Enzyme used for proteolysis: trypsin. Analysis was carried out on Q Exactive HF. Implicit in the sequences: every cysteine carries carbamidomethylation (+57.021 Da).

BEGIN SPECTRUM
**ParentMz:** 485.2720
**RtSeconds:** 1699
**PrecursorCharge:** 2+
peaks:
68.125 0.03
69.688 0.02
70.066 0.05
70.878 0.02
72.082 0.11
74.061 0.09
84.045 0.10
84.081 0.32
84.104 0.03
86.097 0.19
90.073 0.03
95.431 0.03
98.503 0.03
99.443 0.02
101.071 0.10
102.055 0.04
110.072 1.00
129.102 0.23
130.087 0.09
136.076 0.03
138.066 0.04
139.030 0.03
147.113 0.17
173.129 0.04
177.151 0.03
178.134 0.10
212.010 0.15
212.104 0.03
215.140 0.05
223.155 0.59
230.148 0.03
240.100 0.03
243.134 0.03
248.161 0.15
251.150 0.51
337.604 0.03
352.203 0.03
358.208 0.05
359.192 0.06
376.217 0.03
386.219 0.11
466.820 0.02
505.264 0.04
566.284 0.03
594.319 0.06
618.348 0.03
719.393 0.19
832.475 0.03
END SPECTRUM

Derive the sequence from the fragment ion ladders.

The precursor at m/z 485.2720 with charge 2+ has a neutral mass of 968.529 Da.

For the y series, read from the C-terminus and start from water plus a proton (19.018):
y1 147.113: +128.095 = K
y2 248.161: +101.048 = T
y3 376.217: +128.056 = Q
y4 505.264: +129.047 = E
y5 618.348: +113.084 = L/I
y6 719.393: +101.045 = T
y7 832.475: +113.082 = L/I
End of the y ladder to MH+: 137.06 = H

The b-ion series, read from the N-terminus, with a start of 1.007 (one proton):
b2 251.150: +250.143 = a gap that could be H + L/I
b3 352.203: +101.053 = T
b5 594.319: +242.116 = a gap that could be E + L/I, or N + Q
Last b -> MH+ - H2O (whole peptide): 357.21 = unidentified residues

Sequence matched: HLTLEQTK (theoretical mass 968.529 Da). Note that the steps do not separate L from I.

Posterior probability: 0.99
Assigned peaks: 110.072 (imm(H)), 223.155 (a2), 251.150 (b2), 84.081 (imm(K-NH3)), 129.102 (y1-H2O), 719.393 (y6), 86.097 (imm(L/I)), 147.113 (y1), 248.161 (y2), 84.045 (imm(E-H2O)), 101.071 (imm(Q)), 130.087 (y1-NH3), 74.061 (imm(T)), 359.192 (y3-NH3), 594.319 (b5), 358.208 (y3-H2O), 215.140 (int LT), 102.055 (imm(E)), 505.264 (y4), 243.134 (int LE), 230.148 (y2-H2O), 832.475 (y7), 618.348 (y5), 376.217 (y3), 352.203 (b3)